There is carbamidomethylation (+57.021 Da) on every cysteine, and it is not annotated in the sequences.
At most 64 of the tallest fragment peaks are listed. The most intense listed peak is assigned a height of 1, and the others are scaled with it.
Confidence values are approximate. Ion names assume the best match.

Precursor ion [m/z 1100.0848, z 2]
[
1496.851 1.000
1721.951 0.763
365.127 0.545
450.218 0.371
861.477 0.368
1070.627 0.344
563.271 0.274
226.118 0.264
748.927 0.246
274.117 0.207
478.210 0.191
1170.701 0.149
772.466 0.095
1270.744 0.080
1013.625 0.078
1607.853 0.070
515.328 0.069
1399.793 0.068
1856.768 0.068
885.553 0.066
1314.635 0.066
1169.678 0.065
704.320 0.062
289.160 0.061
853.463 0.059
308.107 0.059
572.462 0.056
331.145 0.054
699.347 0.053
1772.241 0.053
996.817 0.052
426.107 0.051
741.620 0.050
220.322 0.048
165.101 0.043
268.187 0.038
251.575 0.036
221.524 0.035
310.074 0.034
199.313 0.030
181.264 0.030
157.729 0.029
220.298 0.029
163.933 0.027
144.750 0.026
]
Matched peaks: 515.328: y4 | 772.466: y7 +GTV | 885.553: y8 +L | 1013.625: y9 +Q | 1070.627: y10 +G | 1169.678: y11 +V | 1270.744: y12 +T | 1399.793: y13 +E | 1496.851: y14 +P | 748.927: y14(2+) | 1721.951: y16 +PQ | 861.477: y16(2+) | 308.107: b2 +FC | 365.127: b3 +G | 478.210: b4 +L | 1314.635: b12 | 1607.853: y15-17 | 450.218: a4 | 226.118: internal PQ | 331.145: internal CGL
Interpretation: FCGLPQPETVGQLGTVLRNL (prob. 99%)
Modifications: only the fixed ones | Mass error: +1.5 ppm | Source protein: Myeloperoxidase (MPO, P05164) | Location: 605-624 | Organism: Homo sapiens | Measured neutral mass: 2198.155 Da | Residues whose order the peaks leave open: F1-C2, P5-Q6, G14-V16, L17-L20

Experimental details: Sample from Homo sapiens. The sample: strain: NB4; material: cells; medium: RPMI-1640; method: label-free nanoLC-MS/MS, Q Exactive, Top10 HCD. Fragmentation was carried out by HCD.